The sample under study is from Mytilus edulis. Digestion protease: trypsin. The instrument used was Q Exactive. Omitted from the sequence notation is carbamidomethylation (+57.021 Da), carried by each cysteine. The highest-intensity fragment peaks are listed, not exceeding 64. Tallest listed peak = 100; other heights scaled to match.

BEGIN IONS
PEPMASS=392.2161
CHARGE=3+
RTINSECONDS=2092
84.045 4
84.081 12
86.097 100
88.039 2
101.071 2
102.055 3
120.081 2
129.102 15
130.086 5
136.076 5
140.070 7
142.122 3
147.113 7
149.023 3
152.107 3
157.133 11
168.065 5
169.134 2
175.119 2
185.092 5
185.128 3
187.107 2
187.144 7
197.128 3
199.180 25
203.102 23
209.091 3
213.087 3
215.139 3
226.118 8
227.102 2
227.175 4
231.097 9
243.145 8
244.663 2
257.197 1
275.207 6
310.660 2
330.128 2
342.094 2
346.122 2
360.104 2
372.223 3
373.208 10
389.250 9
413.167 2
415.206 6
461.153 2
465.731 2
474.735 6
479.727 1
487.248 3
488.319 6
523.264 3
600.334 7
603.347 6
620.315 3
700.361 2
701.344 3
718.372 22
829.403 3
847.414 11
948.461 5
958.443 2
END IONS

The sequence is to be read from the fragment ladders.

Given a precursor m/z of 392.2161 and a charge of 3+, the neutral mass equals 1173.626 Da.

y series, C-terminal residue first, counted from water plus a proton (19.018):
y1 147.113: +128.095 = K
y2 275.207: +128.094 = K
y3 389.250: +114.043 = N
y4 488.319: +99.069 = V
y5 603.347: +115.028 = D
y6 718.372: +115.025 = D
y7 847.414: +129.042 = E
y8 948.461: +101.047 = T
From the last y ion to the whole peptide (MH+): 226.17 = a gap consistent with L/I + L/I

What the steps support is <226.17>TEDDVNKK; they leave the rest open.

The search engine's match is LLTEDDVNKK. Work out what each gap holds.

LL accounts for the 226.17 gap (calc. 226.168).
Total: 1173.624 Da calculated, 1173.626 Da from the precursor.

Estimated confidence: 99%
Annotation: 84.045 = imm(E-H2O); 84.081 = imm(K-NH3); 86.097 = imm(L/I); 88.039 = imm(D); 102.055 = imm(E); 129.102 = y1-H2O; 130.086 = y1-NH3; 147.113 = y1; 187.144 = LT-CO internal; 197.128 = LT-H2O internal; 199.180 = a2; 203.102 = TE-CO internal; 213.087 = TE-H2O internal; 215.139 = LT internal; 227.175 = b2; 231.097 = TE internal; 243.145 = NK internal; 244.663 = y4++; 257.197 = y2-H2O; 275.207 = y2; 330.128 = DDV internal; 342.094 = EDD-H2O internal; 346.122 = TED internal; 360.104 = EDD internal; 372.223 = y3-NH3; 389.250 = y3; 415.206 = y7-H2O++; 461.153 = TEDD internal; 465.731 = y8-H2O++; 474.735 = y8++; 488.319 = y4; 603.347 = y5; 700.361 = y6-H2O; 701.344 = y6-NH3; 718.372 = y6; 829.403 = y7-H2O; 847.414 = y7; 948.461 = y8